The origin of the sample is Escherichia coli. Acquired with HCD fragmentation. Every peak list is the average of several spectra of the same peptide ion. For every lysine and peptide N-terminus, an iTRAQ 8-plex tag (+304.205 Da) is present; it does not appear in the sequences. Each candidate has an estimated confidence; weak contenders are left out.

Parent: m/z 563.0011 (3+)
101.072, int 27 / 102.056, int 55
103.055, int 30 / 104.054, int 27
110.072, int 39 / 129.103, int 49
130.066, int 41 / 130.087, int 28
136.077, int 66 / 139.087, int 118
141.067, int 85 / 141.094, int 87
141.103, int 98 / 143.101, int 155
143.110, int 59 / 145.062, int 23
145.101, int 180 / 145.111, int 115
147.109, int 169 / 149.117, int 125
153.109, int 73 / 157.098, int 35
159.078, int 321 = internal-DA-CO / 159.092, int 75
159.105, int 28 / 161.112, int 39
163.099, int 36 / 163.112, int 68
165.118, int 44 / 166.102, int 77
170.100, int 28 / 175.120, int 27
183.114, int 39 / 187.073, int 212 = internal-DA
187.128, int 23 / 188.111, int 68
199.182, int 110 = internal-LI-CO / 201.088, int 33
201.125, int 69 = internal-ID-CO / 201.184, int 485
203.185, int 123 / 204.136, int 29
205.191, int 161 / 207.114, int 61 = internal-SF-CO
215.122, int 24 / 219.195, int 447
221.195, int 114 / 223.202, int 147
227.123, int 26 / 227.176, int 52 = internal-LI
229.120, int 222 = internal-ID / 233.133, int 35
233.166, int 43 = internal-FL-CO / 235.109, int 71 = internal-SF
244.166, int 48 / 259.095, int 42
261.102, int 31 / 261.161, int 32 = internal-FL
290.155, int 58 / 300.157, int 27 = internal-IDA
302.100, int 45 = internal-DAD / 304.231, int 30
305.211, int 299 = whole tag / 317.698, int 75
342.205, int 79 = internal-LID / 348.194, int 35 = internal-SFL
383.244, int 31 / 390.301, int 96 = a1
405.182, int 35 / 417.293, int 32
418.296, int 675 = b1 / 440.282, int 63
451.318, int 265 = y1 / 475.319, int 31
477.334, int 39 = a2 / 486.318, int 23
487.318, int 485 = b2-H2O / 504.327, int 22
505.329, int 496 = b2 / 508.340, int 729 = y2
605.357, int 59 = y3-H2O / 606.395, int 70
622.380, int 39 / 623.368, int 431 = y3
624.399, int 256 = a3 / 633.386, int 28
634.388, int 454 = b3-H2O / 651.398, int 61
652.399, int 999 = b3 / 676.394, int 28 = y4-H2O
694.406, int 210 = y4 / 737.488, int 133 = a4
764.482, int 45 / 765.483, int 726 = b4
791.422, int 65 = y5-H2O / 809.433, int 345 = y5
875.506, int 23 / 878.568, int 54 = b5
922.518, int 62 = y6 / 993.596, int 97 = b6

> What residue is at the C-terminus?
K, that is, lysine.

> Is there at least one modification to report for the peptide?
Nope.

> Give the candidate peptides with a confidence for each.
ISFLIDADGK
Match confidence: 0.99

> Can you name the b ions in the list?
b1, b2, b3, b4, b5 and b6.

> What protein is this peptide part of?
Peroxiredoxin Bcp (bcp, P0AE52), residues 122 to 131.